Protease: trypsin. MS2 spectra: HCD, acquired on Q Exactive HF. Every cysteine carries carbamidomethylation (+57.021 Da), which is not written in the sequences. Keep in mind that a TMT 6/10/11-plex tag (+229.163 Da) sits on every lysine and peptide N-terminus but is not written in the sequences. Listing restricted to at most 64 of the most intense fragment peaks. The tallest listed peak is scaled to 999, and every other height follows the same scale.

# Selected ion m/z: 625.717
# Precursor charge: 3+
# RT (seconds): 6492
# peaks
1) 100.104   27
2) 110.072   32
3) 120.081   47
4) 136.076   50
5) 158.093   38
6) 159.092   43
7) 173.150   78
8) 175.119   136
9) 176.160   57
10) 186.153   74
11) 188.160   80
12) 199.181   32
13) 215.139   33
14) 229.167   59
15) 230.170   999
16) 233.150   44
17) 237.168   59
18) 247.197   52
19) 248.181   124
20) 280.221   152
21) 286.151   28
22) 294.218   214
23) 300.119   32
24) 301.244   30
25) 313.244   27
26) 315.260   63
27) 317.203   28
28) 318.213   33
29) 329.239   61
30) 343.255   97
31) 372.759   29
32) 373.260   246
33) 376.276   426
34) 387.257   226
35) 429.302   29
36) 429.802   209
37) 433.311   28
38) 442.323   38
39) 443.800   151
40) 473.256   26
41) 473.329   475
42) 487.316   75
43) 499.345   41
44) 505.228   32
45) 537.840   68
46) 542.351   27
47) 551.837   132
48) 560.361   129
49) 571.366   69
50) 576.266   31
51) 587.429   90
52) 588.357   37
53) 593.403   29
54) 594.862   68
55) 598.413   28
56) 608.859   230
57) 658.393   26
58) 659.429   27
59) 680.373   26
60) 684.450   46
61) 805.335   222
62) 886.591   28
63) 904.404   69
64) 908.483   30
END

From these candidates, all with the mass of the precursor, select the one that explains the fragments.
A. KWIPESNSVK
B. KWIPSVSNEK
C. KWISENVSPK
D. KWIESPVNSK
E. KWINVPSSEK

C fits best.

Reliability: near certain, 99%
Fragment assignments: [(159.09, "imm(W)"), (230.17, "whole tag"), (237.17, "y2++"), (294.22, "b1++"), (376.28, "y1+"), (387.26, "b2++"), (443.80, "b3++"), (473.33, "y2+"), (487.32, "b4++"), (542.35, "y3-H2O+"), (551.84, "b5++"), (560.36, "y3+"), (587.43, "b1+"), (608.86, "b6++"), (658.39, "b7++"), (659.43, "y4+"), (886.59, "b3+")]